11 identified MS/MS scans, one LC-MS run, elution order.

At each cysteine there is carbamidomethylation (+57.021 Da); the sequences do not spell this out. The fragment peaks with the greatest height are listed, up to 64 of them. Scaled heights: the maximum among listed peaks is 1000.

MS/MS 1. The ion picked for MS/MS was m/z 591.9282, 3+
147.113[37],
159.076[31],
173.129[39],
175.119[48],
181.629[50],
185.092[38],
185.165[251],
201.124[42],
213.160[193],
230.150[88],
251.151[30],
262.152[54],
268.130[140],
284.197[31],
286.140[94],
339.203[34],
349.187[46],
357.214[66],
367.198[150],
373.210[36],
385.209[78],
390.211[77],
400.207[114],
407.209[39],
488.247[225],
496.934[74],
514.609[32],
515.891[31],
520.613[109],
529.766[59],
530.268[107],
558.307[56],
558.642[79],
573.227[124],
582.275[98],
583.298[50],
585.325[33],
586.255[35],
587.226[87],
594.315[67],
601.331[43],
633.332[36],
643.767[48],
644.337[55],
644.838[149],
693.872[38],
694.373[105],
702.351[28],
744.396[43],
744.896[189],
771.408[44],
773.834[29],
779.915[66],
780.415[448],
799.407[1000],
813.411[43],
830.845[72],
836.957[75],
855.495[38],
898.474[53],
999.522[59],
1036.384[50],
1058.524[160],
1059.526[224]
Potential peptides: {"IDCDRDTCHLPESR": "90%"}
PTMs: only the fixed ones
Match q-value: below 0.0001
Ions assigned:
175.119 → y1+
201.124 → a2+
262.152 → y2+
488.247 → y4+
515.891 → y12+++
586.255 → precursor-NH3+++
587.226 → b9++
601.331 → y5+
643.767 → b10++
830.845 → y13++
1036.384 → b8+

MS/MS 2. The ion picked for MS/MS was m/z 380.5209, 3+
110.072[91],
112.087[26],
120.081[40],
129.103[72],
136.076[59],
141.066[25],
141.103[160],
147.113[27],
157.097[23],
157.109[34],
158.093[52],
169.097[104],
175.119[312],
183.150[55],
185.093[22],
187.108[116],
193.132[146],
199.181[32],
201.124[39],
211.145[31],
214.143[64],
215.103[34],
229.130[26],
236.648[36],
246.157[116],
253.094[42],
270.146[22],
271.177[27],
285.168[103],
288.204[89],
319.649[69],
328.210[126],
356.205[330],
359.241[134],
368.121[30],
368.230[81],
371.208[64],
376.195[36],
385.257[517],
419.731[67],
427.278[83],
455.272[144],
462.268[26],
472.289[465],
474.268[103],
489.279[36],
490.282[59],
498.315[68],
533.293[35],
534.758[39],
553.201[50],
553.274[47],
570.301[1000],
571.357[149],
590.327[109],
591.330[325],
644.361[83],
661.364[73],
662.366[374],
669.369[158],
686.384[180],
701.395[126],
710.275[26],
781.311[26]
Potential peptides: {"ADDHGGLDLAR": "99%"}
PTMs: none
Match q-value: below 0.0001
Ions assigned:
110.072 → imm. H
112.087 → imm. R-NH3
157.109 → y1-H2O+
158.093 → y1-NH3+
175.119 → y1+
229.130 → y2-NH3+
246.157 → y2+
359.241 → y3+
419.731 → y8++
474.268 → y4+
534.758 → y10++
553.201 → b6+
701.395 → y7+
781.311 → b8+

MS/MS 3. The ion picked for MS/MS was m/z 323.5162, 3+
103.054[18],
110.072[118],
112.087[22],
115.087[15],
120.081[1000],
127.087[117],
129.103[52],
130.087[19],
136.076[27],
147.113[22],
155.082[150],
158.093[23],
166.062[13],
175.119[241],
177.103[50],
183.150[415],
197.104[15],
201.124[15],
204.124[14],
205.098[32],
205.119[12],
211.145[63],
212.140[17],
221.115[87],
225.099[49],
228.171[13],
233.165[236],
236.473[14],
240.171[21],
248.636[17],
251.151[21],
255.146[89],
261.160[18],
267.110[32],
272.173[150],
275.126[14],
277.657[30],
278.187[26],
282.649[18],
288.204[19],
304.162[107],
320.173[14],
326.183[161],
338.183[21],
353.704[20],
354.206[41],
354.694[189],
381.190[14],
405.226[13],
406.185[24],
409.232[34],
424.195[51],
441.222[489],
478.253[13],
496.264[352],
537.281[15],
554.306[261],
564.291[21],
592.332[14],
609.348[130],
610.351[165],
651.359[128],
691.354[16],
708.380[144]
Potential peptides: {"IFGPIHER": "99%"}
PTMs: none
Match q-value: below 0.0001
Ions assigned:
110.072 → imm. H
112.087 → imm. R-NH3
120.081 → imm. F
127.087 → int GP-CO
155.082 → int GP
158.093 → y1-NH3+
175.119 → y1+
177.103 → int FG-CO
183.150 → int PI-CO
205.098 → int FG
211.145 → int PI
221.115 → y3++
233.165 → a2+
251.151 → int IH
261.160 → b2+
267.110 → int HE
277.657 → y4++
304.162 → y2+
326.183 → y5++
354.694 → y6++
405.226 → int GPIH
424.195 → y3-NH3+
441.222 → y3+
537.281 → y4-NH3+
554.306 → y4+
651.359 → y5+
691.354 → y6-NH3+
708.380 → y6+

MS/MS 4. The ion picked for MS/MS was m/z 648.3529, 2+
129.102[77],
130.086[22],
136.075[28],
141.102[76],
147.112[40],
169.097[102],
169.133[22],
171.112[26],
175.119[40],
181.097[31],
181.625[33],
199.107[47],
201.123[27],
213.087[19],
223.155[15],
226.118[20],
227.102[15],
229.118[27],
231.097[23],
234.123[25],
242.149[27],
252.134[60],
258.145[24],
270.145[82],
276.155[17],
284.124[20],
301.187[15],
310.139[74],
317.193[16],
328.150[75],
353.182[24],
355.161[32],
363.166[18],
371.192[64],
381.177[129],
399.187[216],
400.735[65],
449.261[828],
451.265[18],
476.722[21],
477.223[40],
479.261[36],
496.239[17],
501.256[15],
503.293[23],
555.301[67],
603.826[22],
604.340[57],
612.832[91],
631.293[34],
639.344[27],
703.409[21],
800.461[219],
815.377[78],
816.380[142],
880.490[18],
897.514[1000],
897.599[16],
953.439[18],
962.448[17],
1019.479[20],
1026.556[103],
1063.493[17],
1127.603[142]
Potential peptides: {"APTEPPVTSVAAR": "99%"}
PTMs: none
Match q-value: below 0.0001
Ions assigned:
141.102 → a2+
169.097 → b2+
171.112 → int VA
175.119 → y1+
181.097 → int PT-H2O
199.107 → int PT
201.123 → int VT
213.087 → int TE-H2O
227.102 → int EP
231.097 → int TE
242.149 → a3+
252.134 → b3-H2O+
258.145 → int SVA
270.145 → b3+
310.139 → int PTE-H2O
317.193 → y3+
328.150 → int PTE
371.192 → a4+
381.177 → b4-H2O+
399.187 → b4+
400.735 → y8++
449.261 → y9++
496.239 → b5+
503.293 → y5+
555.301 → y11-H2O++
603.826 → y12-H2O++
604.340 → y6+
612.832 → y12++
639.344 → precursor-H2O++
703.409 → y7+
800.461 → y8+
880.490 → y9-NH3+
897.514 → y9+
1026.556 → y10+
1127.603 → y11+

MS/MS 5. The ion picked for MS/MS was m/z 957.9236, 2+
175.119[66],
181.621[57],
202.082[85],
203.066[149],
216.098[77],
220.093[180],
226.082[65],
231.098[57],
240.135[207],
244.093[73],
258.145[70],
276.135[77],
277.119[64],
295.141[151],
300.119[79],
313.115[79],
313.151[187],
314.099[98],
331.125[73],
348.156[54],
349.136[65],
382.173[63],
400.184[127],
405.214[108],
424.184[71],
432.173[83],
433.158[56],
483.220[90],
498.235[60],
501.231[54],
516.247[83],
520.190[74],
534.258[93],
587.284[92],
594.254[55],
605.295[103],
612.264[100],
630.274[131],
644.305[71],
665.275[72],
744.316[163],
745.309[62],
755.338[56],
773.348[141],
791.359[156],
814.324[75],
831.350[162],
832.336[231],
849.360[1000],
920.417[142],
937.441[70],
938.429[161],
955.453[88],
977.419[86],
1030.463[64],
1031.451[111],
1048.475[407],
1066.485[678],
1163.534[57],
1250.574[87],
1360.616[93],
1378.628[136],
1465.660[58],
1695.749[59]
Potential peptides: {"EKFEAGEFQPSQSTENS": "99%"}
PTMs: none
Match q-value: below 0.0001
Organism: Cricetulus griseus
Ions assigned:
202.082 → y2-H2O+
203.066 → y2-NH3+
216.098 → int SQ
220.093 → y2+
226.082 → int EN-H2O
231.098 → int TE
240.135 → b2-H2O+
244.093 → int EN
258.145 → b2+
276.135 → int FQ
277.119 → int FE
295.141 → int QPS-H2O
313.151 → int QPS
331.125 → y3-H2O+
348.156 → int FEA
349.136 → y3+
400.184 → int PSQS
405.214 → b3+
432.173 → y4-H2O+
433.158 → y4-NH3+
501.231 → int PSQST
516.247 → b4-H2O+
520.190 → y5-NH3+
534.258 → b4+
587.284 → b5-H2O+
605.295 → b5+
630.274 → int PSQSTE
644.305 → b6-H2O+
665.275 → y6+
773.348 → b7-H2O+
791.359 → b7+
831.350 → y8-H2O+
832.336 → y8-NH3+
849.360 → y8+
920.417 → b8-H2O+
938.429 → b8+
977.419 → y9+
1048.475 → b9-H2O+
1066.485 → b9+
1163.534 → b10+
1250.574 → b11+
1360.616 → b12-H2O+
1378.628 → b12+
1465.660 → b13+
1695.749 → b15+

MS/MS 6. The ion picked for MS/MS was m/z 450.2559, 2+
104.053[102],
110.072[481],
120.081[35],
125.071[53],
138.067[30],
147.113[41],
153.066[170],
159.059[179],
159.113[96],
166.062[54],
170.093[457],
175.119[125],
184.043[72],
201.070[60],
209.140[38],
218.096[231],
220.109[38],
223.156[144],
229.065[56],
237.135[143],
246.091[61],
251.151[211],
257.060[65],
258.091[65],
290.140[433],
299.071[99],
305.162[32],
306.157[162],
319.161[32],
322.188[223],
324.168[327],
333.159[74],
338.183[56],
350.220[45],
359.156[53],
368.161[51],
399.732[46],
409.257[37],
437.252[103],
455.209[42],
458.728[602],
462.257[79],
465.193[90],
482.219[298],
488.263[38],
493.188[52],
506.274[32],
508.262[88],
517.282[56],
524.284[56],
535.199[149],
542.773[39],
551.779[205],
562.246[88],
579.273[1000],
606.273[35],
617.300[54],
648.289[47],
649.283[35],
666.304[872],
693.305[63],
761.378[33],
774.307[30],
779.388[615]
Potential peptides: {"TPAIPCLK": "90%"}
PTMs: only the fixed ones
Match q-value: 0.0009
Ions assigned:
147.113 → y1+
399.732 → y7++
517.282 → y4+
Likely co-fragmented peptide: NMSVHLSPCFR, 3+, precursor 449.88. Ions: y1+ 175.119, b2+ 246.091, y2+ 322.188, y3+ 482.219, y4+ 579.273, y5+ 666.304, y6+ 779.388

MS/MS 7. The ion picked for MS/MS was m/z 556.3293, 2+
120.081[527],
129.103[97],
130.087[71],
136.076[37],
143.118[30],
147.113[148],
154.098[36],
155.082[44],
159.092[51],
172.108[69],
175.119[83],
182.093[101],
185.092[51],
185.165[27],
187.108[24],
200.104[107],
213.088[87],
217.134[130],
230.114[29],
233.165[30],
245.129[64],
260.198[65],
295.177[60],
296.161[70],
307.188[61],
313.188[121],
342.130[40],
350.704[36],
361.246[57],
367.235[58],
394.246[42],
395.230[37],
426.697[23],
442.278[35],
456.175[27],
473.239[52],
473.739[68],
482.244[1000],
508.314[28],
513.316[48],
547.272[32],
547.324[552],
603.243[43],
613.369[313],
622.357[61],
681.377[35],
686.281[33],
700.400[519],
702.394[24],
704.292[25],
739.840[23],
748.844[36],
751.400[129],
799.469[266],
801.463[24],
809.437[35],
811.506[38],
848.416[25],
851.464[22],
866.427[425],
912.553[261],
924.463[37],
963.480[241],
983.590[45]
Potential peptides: {"QALVSPLLDR": "99%"}
PTMs: none
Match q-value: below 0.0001
Ions assigned:
172.108 → a2+
175.119 → y1+
182.093 → b2-H2O+
200.104 → b2+
295.177 → b3-H2O+
296.161 → b3-NH3+
307.188 → y5++
313.188 → b3+
350.704 → y6++
394.246 → b4-H2O+
395.230 → b4-NH3+
547.324 → precursor-H2O++
613.369 → y5+
700.400 → y6+
799.469 → y7+
912.553 → y8+
983.590 → y9+
Likely co-fragmented peptide: FPDENFTLK, 2+, precursor 555.78. Ions: y1+ 147.113, b2+ 245.129, y2+ 260.198, y3+ 361.246, y4+ 508.314, b5+ 603.243, y5+ 622.357, y6+ 751.400, y7+ 866.427, y8+ 963.480

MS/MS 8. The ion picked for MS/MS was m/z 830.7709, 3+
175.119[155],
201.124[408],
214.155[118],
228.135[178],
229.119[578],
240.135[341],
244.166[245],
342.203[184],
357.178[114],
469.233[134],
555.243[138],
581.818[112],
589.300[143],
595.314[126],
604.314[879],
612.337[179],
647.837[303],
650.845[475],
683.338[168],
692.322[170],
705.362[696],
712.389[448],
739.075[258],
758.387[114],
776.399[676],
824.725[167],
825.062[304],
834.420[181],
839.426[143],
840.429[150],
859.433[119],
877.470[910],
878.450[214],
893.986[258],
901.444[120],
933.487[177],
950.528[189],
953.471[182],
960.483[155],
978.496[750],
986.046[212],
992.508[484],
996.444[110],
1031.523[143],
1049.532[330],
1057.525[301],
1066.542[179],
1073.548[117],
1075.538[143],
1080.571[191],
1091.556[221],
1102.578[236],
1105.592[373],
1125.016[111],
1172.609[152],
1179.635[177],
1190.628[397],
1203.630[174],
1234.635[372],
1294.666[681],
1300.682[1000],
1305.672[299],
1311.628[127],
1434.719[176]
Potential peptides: {"EKPGIFYQQVPTGGYLPEEIPK": "90%"}
PTMs: none
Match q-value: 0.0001
Ions assigned:
240.135 → b2-H2O+
244.166 → y2+
469.233 → int LPEE
589.300 → int PTGGYL
650.845 → y12++
712.389 → y6+
1073.548 → b9-H2O+
1091.556 → b9+
1102.578 → y10+
1172.609 → b21++
1190.628 → b10+
1203.630 → y11+
1300.682 → y12+
Likely co-fragmented peptide: GAVEAELDPVEYTLR, 2+, precursor 831.43. Ions: y1+ 175.119, b3+ 228.135, b4+ 357.178, y8+ 992.508, y9+ 1105.592, y10+ 1234.635, y11+ 1305.672, y12+ 1434.719

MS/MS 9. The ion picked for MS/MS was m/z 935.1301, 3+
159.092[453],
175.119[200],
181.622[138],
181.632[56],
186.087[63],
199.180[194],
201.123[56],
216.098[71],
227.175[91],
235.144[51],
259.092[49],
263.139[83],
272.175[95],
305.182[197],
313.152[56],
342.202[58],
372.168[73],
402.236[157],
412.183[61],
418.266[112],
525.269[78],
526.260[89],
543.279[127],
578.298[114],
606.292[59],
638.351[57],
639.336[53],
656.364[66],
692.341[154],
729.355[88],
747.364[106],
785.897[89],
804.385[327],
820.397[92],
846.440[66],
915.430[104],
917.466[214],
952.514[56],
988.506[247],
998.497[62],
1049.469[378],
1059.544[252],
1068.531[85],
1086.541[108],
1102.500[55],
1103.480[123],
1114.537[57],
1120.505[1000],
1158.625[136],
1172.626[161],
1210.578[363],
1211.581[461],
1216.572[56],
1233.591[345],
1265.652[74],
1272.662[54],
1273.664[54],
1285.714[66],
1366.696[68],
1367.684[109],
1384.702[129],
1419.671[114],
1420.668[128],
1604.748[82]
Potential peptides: {"IIDNSISQNTLGQWIADNQNCLGTK": "99%"}
PTMs: only the fixed ones
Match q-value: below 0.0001
Organism: Cricetulus griseus
Ions assigned:
159.092 → imm. W
186.087 → int GQ
199.180 → a2+
201.123 → y4-NH3++
216.098 → int SQ
227.175 → b2+
305.182 → y3+
342.202 → b3+
372.168 → int GQW
418.266 → y4+
525.269 → b5-H2O+
543.279 → b5+
578.298 → y5+
638.351 → b6-H2O+
639.336 → b6-NH3+
656.364 → b6+
692.341 → y6+
820.397 → y7+
1049.469 → y9+
1068.531 → b10-H2O+
1086.541 → b10+
1102.500 → y10-H2O+
1103.480 → y10-NH3+
1120.505 → y10+
1216.572 → y11-NH3+
1233.591 → y11+
1366.696 → b13-H2O+
1367.684 → b13-NH3+
1384.702 → b13+
1419.671 → y12+
1420.668 → y12+ iso1
1604.748 → y14+

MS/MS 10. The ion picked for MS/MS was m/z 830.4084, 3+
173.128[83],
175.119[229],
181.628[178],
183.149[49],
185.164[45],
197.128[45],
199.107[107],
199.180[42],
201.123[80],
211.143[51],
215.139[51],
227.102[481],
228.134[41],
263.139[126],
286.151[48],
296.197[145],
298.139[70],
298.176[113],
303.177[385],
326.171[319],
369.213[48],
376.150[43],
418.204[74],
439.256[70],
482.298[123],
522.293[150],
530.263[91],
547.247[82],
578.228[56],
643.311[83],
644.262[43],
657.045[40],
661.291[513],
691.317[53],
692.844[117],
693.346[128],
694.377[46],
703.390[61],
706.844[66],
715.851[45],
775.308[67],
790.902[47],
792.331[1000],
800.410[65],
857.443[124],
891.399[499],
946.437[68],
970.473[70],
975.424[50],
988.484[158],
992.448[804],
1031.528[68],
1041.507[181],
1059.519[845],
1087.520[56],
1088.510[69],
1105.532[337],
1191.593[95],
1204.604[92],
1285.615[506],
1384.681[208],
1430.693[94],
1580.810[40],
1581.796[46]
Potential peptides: {"LPIGTPDYMAPEVLTVMNEDQR": "98%"}
PTMs: none
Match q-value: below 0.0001
Ions assigned:
173.128 → int TV-CO
175.119 → y1+
183.149 → a2+
197.128 → int LT-H2O
199.107 → int TP
201.123 → int TV
211.143 → b2+
215.139 → int LT
227.102 → int PE
286.151 → y2-NH3+
298.139 → int APE
303.177 → y2+
326.171 → int PEV
369.213 → int PIGT
376.150 → int PDY
418.204 → y3+
439.256 → int PEVL
482.298 → b5+
547.247 → y4+
578.228 → int PDYMA
644.262 → y5-NH3+
661.291 → y5+
694.377 → b7+
706.844 → y12-H2O++
715.851 → y12++
775.308 → y6-NH3+
792.331 → y6+
857.443 → b8+
891.399 → y7+
970.473 → b9-H2O+
975.424 → y8-NH3+
988.484 → b9+
992.448 → y8+
1031.528 → a10+
1041.507 → b10-H2O+
1059.519 → b10+
1087.520 → y9-H2O+
1088.510 → y9-NH3+
1105.532 → y9+
1204.604 → y10+
1285.615 → b12+
1384.681 → b13+
1430.693 → y12+
1580.810 → b15-H2O+

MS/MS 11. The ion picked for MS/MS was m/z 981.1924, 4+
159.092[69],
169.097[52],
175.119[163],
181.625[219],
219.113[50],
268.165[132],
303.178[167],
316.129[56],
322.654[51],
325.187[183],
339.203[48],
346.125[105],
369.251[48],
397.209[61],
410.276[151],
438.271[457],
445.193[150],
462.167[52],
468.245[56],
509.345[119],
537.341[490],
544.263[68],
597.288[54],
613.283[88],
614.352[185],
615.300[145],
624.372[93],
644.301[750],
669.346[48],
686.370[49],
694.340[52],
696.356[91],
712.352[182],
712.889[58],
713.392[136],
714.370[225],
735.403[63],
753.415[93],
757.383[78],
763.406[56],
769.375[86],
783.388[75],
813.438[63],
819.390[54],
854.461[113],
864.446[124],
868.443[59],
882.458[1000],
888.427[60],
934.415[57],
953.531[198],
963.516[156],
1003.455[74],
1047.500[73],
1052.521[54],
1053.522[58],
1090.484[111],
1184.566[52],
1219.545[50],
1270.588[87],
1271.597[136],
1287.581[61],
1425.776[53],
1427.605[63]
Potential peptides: {"AFEETQIDIPGGGSHGGSSMSLWEVMQSDMIPEDQR": "90%"}
PTMs: none
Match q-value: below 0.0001
Ions assigned:
159.092 → imm. W
175.119 → y1+
219.113 → b2+
268.165 → int IPG
303.178 → y2+
322.654 → y5++
325.187 → int IPGG
462.167 → int MQSD
644.301 → y5+
757.383 → y6+
819.390 → b7+
888.427 → y7+
934.415 → b8+
1003.455 → y8+
1047.500 → b9+
1090.484 → y9+

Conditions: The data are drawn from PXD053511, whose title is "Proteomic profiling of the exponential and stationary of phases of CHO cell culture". The sample originates from Cricetulus griseus. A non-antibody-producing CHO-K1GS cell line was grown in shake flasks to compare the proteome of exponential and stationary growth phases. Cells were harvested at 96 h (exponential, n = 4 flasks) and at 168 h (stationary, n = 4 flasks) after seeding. Sample details: strain: CHO-K1GS (non-antibody producing); material: cell pellet; medium: CD FortiCHO with 4 mM L-glutamine; treatment: cycloheximide before harvest; dose: 100 µg/ml for 5 min; time: 96 h (exponential phase). Digest: trypsin. Which instrument and fragmentation? Orbitrap Eclipse and HCD.